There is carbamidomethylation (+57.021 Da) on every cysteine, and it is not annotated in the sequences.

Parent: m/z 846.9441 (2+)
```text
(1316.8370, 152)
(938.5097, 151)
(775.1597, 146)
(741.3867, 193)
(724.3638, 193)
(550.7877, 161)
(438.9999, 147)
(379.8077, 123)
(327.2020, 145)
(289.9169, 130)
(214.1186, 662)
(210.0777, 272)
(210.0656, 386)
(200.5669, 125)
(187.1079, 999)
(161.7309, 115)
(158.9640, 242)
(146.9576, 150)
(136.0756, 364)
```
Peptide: VNLGSGNVLTYTTSVAP (90%)
Modifications: none | Chemical formula: C74H121N19O26 | Monoisotopic mass: 1691.8730 Da | Error: +0.4 ppm | Intensity explained: 56% | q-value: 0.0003 | Residues the ladder does not order: V1-N2, G4-V8, L9-V15, A16-P17
Fragment assignments:
```text
(1316.8370, 152) = ?
(938.5097, 151) = b10-NH3
(775.1597, 146) = ?
(741.3867, 193) = b8
(724.3638, 193) = b8-NH3
(550.7877, 161) = ?
(438.9999, 147) = ?
(379.8077, 123) = ?
(327.2020, 145) = b3
(289.9169, 130) = ?
(214.1186, 662) = b2
(210.0777, 272) = ?
(210.0656, 386) = ?
(200.5669, 125) = ?
(187.1079, 999) = y2
(161.7309, 115) = ?
(158.9640, 242) = ?
(146.9576, 150) = ?
(136.0756, 364) = immonium Y
```

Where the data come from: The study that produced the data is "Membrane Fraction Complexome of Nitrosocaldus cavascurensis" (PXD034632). Sampled organism(s): Candidatus Nitrosocaldus cavascurensis. Conditions of this sample: material: cell membrane fraction; medium: freshwater medium with 1 mM ammonium chloride and 1 mM pyruvate; setting: bioreactor batch culture at 68 °C, pH 7.0; extract: n-dodecyl-beta-D-maltoside solubilized membrane proteins, blue-native PAGE gel bands. The protease here was trypsin. MS instrument: Q Exactive HF. Processing: isotope clusters collapsed and converted to charge 1; other peaks left as measured.